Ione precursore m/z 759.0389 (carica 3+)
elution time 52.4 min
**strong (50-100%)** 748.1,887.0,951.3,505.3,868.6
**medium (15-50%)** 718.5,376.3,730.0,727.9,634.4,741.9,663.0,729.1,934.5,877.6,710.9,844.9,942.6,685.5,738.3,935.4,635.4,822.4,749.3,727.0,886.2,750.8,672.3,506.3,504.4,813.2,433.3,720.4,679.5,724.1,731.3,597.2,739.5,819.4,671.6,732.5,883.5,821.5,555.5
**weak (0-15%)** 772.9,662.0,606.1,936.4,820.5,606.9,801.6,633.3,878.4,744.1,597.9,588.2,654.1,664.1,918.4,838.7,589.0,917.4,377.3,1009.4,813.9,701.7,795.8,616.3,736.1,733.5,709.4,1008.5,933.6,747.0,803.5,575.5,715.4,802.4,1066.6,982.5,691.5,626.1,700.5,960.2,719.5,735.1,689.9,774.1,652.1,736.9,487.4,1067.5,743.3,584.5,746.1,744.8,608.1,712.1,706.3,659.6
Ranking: {"K[+229.1629]QEDFMTTMDANEEK[+229.1629]": "90%", "[+229.1629]-KQEDFMTTMDANEEK[+229.1629]": "5%"}
The site of the modification is ambiguous.
PTMs: a TMT 6/10/11-plex tag on K1 and a TMT 6/10/11-plex tag on K15
Calculated mass: 2274.0914 Da
Taxon: Homo sapiens
Precursor neutral mass: 2274.095 Da
Stretches of unproven order: K1-F5, A11-N12
Fragment matches (top candidate): 376.3 (y1 +K[+229.1629]); 505.3 (y2 +E); 634.4 (y3 +E); 819.4 (y5 +AN); 934.5 (y6 +D); 877.6 (b5); 1008.5 (b6 +M); 555.5 (b7++ +T); 606.1 (b8++ +T); 671.6 (b9++ +M); 821.5 (b12++ +DAN); 487.4 (y2-H2O); 616.3 (y3-H2O); 377.3 (y1 isotope); 506.3 (y2 isotope); 878.4 (b5 isotope); 935.4 (y6 isotope)

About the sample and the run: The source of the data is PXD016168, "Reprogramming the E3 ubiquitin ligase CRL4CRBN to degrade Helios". Sample from Homo sapiens. The enzyme used for digestion was trypsin. The instrument in this experiment was Orbitrap Fusion Lumos; ions were fragmented by CID. Fragment m/z values are accurate only to about 0.5.